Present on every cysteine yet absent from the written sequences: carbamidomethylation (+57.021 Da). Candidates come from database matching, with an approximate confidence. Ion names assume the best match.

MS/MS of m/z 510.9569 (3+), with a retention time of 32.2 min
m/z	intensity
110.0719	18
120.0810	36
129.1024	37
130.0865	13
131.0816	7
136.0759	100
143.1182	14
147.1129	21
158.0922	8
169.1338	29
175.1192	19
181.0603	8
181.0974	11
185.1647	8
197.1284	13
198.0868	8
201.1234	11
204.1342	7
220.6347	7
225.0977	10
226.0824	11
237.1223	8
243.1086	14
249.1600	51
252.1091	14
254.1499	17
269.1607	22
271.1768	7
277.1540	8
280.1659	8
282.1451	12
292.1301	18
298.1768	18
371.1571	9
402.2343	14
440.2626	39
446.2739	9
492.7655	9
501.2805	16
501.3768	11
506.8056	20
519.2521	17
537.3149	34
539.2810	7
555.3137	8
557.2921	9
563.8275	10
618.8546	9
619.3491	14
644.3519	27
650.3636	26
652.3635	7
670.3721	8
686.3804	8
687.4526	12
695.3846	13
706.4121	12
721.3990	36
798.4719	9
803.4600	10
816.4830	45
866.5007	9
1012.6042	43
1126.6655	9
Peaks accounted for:
136.0759	imm. Y
249.1600	a2
816.4830	y7
1012.6042	y9
129.1024	y1-H2O
147.1129	y1
506.8056	y9++
519.2521	b4
619.3491	y11-NH3++
130.0865	y1-NH3
501.3768	y4
563.8275	y10++
618.8546	y11-H2O++
798.4719	y7-H2O
555.3137	y10-NH3++
277.1540	b2
Top candidate: LYQNPVEADKLLK (99%)
Modified residues: none; Explained intensity: 38%; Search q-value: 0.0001; Residues the ladder does not order: L1-Y2, P5-V6, E7-D9, K10-L12

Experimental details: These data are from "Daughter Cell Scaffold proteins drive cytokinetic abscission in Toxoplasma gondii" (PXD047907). The biological source of the sample is Toxoplasma gondii GT1. Tachyzoite lysates immunoprecipitated with anti-HA (Protein A beads); inputs urea/trypsin digested, IPs digested with iST kit (Trypsin/LysC); nanoLC C18 90 min gradient on Q Exactive HF, DDA top20 HCD. Sample conditions: material: tachyzoites. Cleaved with trypsin.